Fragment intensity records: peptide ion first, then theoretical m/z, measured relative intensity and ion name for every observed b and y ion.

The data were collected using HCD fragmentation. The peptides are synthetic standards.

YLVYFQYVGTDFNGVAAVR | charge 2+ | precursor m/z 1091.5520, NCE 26
175.119 9 y1
274.187 7 y2
277.155 21 b2
345.224 9 y3
376.223 25 b3
416.262 17 y4
539.286 13 b4
572.352 9 y6
686.355 12 b5
814.413 20 b6
833.463 13 y8
903.944 3 y16(2+)
948.490 19 y9
953.478 3 y17(2+)
977.477 32 b7
1049.537 20 y10
1076.545 21 b8
1106.559 100 y11
1205.627 42 y12
1368.691 28 y13
1496.749 15 y14
1643.818 9 y15

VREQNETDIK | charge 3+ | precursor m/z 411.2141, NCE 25
147.113 37 y1
256.177 19 b2
257.143 6 b4(2+)
260.197 65 y2
314.164 13 b5(2+)
375.224 60 y3
378.685 16 b6(2+)
385.219 18 b3
476.271 100 y4
513.278 54 b4
566.783 16 y9(2+)
605.314 31 y5
627.321 53 b5
719.357 17 y6
756.363 7 b6

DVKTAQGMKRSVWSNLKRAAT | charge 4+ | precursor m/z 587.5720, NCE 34
120.066 26 y1
191.103 2 y2
215.103 15 b2
258.145 4 b5(2+)
273.672 3 y5(2+)
322.174 1 b6(2+)
330.214 11 y6(2+)
343.198 4 b3
387.235 5 y7(2+)
418.241 14 y4
430.751 6 y8(2+)
444.245 9 b4
480.253 4 b9(2+)
496.598 2 b13(3+)
506.295 3 y13(3+)
515.282 5 b5
523.791 7 y9(2+)
546.336 40 y5
549.975 2 y14(3+)
558.303 6 b10(2+)
563.623 3 b15(3+)
568.982 7 y15(3+)
601.317 3 b16(3+)
611.669 17 y16(3+)
616.841 2 y11(2+)
635.348 51 y17(3+)
651.353 5 b12(2+)
659.420 15 y6
669.030 100 y18(3+)
694.891 3 y12(2+)
711.729 58 y19(3+)
743.408 2 b20(3+)
744.393 3 b13(2+)
758.939 12 y13(2+)
773.463 9 y7
787.909 3 b14(2+)
824.459 4 y14(2+)
852.970 31 y15(2+)
860.495 12 y8
916.999 15 y16(2+)
952.518 14 y17(2+)
1003.042 11 y18(2+)
1046.574 5 y9

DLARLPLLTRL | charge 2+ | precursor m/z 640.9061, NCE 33
132.102 2 y1
229.118 11 b2
288.203 2 y2
300.155 4 b3
333.700 1 b6(2+)
356.739 2 y6(2+)
389.251 2 y3
413.281 1 y7(2+)
446.784 1 b8(2+)
456.257 9 b4
491.332 2 y8(2+)
497.308 2 b9(2+)
502.335 2 y4
526.851 20 y9(2+)
569.341 5 b5
575.359 21 b10(2+)
583.393 100 y10(2+)
615.419 2 y5
712.472 23 y6
779.477 6 b7
825.556 9 y7
892.561 6 b8
993.609 2 b9

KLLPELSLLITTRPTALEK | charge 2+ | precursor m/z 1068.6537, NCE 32
355.270 30 b3
658.377 10 y6
891.522 67 y16(2+)
915.526 11 y8
948.064 25 y17(2+)
1004.606 16 y18(2+)
1016.573 25 y9
1129.658 25 y10
1242.742 29 y11
1355.826 10 y12
1442.858 33 y13
1555.942 14 y14
1782.037 100 y16

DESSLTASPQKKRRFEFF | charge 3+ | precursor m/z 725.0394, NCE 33
166.086 3 y1
245.077 100 b2
332.109 15 b3
419.141 4 b4
532.225 1 b5
579.333 2 y8(2+)
633.273 1 b6
643.362 1 y9(2+)
691.888 11 y10(2+)
735.404 20 y11(2+)
745.367 2 y5
770.923 44 y12(2+)
821.447 100 y13(2+)
877.989 40 y14(2+)
921.505 35 y15(2+)
965.021 53 y16(2+)
1029.542 1 y17(2+)
1029.563 1 y7

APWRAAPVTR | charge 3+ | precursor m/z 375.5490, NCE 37
169.097 8 b2
175.119 62 y1
236.648 14 y4(2+)
256.142 22 b4(2+)
272.166 1 y5(2+)
276.167 29 y2
291.661 23 b5(2+)
355.176 1 b3
375.235 38 y3
385.735 13 y7(2+)
425.240 1 b8(2+)
472.288 67 y4
478.775 100 y8(2+)
511.278 16 b4
527.301 24 y9(2+)
543.325 13 y5
582.315 26 b5
614.362 37 y6